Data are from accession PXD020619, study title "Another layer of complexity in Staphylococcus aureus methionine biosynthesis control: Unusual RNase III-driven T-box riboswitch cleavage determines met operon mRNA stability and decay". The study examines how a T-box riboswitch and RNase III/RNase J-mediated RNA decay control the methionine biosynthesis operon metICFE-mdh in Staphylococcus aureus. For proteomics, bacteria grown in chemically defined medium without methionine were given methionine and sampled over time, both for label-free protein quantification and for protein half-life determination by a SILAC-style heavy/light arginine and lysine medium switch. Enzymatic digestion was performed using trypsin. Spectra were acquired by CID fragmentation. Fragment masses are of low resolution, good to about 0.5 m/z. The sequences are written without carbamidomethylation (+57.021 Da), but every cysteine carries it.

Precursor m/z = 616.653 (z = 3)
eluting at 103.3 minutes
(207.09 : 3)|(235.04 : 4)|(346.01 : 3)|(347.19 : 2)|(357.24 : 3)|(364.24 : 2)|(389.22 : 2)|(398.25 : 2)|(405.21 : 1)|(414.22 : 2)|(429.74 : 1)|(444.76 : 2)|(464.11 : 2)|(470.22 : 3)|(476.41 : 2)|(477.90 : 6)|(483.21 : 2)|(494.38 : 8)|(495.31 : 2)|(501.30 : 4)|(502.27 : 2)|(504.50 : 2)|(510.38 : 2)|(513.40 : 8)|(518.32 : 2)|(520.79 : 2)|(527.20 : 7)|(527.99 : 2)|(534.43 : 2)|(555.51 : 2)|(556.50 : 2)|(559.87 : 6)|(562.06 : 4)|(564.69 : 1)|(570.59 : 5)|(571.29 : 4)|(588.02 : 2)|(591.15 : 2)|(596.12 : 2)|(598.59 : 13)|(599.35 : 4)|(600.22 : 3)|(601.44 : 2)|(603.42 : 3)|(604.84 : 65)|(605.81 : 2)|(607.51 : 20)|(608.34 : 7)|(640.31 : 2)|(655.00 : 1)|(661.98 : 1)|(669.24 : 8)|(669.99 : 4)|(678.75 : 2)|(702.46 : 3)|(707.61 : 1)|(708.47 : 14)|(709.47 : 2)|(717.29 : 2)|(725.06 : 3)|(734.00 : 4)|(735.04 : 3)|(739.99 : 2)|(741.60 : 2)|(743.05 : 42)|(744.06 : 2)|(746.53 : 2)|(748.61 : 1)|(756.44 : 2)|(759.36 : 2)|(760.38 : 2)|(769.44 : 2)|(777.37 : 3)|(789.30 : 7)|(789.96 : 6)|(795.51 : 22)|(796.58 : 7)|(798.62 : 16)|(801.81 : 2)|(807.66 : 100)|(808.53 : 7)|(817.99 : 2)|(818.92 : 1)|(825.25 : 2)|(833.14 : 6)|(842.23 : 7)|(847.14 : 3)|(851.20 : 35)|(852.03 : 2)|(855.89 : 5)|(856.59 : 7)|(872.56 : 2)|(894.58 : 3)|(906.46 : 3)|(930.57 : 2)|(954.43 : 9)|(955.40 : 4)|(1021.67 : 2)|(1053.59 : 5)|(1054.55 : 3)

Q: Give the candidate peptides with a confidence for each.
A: FSEFEKGEVSTLFTVK, 99%

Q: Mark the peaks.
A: 494.38 [y4] | 607.51 [y5 +L] | 708.47 [y6 +T] | 795.51 [y7 +S] | 894.58 [y8 +V] | 604.84 [y11²⁺ +KGE] | 743.05 [y13²⁺ +FE] | 807.66 [y14²⁺ +E] | 851.20 [y15²⁺ +S] | 364.24 [b3 +FSE] | 640.31 [b5 +FE] | 954.43 [b8 +KGE] | 477.90 [b8²⁺] | 1053.59 [b9 +V] | 798.62 [y14-H2O²⁺] | 495.31 [y4 isotope] | 608.34 [y5 isotope] | 709.47 [y6 isotope] | 796.58 [y7 isotope] | 955.40 [b8 isotope] | 1054.55 [b9 isotope]